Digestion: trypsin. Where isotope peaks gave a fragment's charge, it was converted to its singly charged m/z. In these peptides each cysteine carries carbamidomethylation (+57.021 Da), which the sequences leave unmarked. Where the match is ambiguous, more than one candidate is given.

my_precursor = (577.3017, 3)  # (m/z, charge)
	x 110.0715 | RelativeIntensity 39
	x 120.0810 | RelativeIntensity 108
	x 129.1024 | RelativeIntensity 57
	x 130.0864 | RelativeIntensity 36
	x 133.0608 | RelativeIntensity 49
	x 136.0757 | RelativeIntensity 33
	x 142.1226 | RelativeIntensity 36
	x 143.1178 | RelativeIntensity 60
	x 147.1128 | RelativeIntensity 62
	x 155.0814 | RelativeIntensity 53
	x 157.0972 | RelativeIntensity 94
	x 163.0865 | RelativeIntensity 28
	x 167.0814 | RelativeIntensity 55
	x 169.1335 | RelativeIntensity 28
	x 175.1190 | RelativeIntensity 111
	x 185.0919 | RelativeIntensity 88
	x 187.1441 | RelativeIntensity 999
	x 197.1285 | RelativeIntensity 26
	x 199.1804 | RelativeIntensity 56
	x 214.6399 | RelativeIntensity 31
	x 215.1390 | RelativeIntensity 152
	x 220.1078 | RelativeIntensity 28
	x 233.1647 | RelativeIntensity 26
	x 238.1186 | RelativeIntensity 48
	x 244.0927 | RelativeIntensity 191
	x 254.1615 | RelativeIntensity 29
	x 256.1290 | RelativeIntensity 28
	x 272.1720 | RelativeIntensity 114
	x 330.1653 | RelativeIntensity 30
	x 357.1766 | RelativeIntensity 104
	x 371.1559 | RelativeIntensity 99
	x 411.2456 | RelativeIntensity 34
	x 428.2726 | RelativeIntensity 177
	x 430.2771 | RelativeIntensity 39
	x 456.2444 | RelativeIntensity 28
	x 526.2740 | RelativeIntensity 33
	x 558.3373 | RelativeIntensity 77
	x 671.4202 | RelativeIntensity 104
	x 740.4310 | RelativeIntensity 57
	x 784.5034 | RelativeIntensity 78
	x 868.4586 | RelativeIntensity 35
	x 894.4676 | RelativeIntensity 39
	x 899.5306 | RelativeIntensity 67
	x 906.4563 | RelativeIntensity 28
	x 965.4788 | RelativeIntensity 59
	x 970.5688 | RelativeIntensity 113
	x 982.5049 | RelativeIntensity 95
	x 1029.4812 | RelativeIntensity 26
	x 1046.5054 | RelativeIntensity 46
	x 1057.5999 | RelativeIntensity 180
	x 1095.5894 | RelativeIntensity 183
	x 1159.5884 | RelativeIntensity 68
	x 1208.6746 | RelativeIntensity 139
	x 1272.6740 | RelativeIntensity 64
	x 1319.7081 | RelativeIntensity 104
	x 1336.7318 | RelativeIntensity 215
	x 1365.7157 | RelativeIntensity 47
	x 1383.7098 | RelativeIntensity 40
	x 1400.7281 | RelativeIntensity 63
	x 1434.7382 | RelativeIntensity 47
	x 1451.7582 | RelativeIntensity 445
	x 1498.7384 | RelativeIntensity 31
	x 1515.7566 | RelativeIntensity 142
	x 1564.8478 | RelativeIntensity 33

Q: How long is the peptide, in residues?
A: 14 residues in total.

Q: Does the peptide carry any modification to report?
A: Yes, the peptide has oxidation on M8.

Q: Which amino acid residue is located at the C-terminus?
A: Arginine, R.

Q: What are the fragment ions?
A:
175.1190: y1
272.1720: y2
428.2726: y3
214.6399: y3^2
1046.5054: y8
1159.5884: y9
1272.6740: y10
1400.7281: y11
1515.7566: y12
215.1390: b2
330.1653: b3
254.1615: y2-H2O
411.2456: y3-NH3
526.2740: y4-NH3
868.4586: y7-CH4SO
982.5049: y8-CH4SO
1029.4812: y8-NH3
1095.5894: y9-CH4SO
1208.6746: y10-CH4SO
1336.7318: y11-CH4SO
1383.7098: y11-NH3
1451.7582: y12-CH4SO
1498.7384: y12-NH3
1564.8478: y13-CH4SO
197.1285: b2-H2O
187.1441: a2
357.1766: internal LDQ

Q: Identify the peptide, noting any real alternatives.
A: TLDQLLNM(+15.99)EIDRPR (confidence 99%)

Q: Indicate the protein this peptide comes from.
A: Pentatricopeptide repeat-containing protein 2, mitochondrial-like (LOC118265653, A0A2H1VPG8, Spodoptera frugiperda), residues 341 to 354.

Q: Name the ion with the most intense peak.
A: m/z 187.1441 is labelled a2, which refers to the first 2 residues (TL), charge 1+, minus CO.

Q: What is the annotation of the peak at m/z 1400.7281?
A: mz=1400.7281; ion=y11; description=the last 11 residues (QLLNMEIDRPR), charge 1+